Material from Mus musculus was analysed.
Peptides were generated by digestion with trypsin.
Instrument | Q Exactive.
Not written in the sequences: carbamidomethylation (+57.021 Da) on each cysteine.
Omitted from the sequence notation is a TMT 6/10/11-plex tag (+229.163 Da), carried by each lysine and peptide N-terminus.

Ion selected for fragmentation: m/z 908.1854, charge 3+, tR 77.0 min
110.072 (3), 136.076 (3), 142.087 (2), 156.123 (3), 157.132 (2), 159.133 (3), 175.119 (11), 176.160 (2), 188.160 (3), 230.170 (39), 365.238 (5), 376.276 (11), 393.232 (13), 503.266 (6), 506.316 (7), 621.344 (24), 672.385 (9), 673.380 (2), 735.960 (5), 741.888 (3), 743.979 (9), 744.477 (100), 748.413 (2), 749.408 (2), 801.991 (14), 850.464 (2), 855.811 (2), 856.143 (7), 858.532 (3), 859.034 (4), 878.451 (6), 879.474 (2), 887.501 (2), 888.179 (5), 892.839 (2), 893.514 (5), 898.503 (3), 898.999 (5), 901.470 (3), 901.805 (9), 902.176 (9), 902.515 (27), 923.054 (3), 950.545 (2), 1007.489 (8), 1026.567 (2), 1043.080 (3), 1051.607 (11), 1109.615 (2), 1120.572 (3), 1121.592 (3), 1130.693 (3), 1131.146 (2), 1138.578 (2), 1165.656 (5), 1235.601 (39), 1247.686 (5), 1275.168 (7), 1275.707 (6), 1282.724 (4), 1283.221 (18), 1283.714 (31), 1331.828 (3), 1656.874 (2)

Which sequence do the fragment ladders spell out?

With a charge of 3+, the precursor at m/z 908.1854 amounts to 2721.534 Da as a neutral molecule.

The y ladder begins at 19.018 (water plus a proton) and is read from the C-terminus:
y1 175.119: +156.101 = R
y? 672.385: +497.266 = a gap that this step does not resolve
y? 1130.693: +458.308 = a gap (could be K(+229.16) + T, in either order)
Gap between the last y ion and the whole peptide (MH+): 1591.85 = a gap that this step does not resolve

b-ion series, N-terminus onward, starting at 1.007 (a proton):
b1 393.232: +392.225 = Y with the terminal +229.16
b2 506.316: +113.084 = L/I
b3 621.344: +115.028 = D
b4 749.408: +128.064 = Q
b5 878.451: +129.043 = E
b6 1007.489: +129.038 = E
b7 1120.572: +113.083 = L/I
b8 1235.601: +115.029 = perhaps D

Given the precursor mass, the b ion at 1235.601 and the y ion at 1130.693 break bonds that are 357.25 apart: K(+229.16)

Together the steps give YLDQEEL(115.029 Da)K(458.308 Da)(497.266 Da)R, with each open stretch written as its mass. I and L are not distinguished.

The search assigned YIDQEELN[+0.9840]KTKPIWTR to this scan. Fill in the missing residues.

Gap 115.029 -> N[+0.9840] (115.027)
Gap 458.308 -> TK[+229.1629] (458.306)
Gap 497.266 -> PIWT (497.264)
Peptide mass: 2721.531 Da (calculated).

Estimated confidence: 0.99
Fragment assignments: 744.477 [y8++], 1235.601 [b8], 230.170 [intact tag], 902.515 [precursor-NH3+++], 621.344 [b3], 801.991 [y9++], 393.232 [b1], 175.119 [y1], 1051.607 [y13++], 672.385 [y5], 902.176 [precursor-H2O+++], 1007.489 [b6], 506.316 [b2], 878.451 [b5], 1165.656 [y15++], 365.238 [a1], 735.960 [y8-NH3++], 859.034 [y10++ M+1], 923.054 [y11++], 1130.693 [y7], 136.076 [imm. Y], 1043.080 [y13-NH3++], 1120.572 [b7], 858.532 [y10++], 749.408 [b4], 1131.146 [b13++]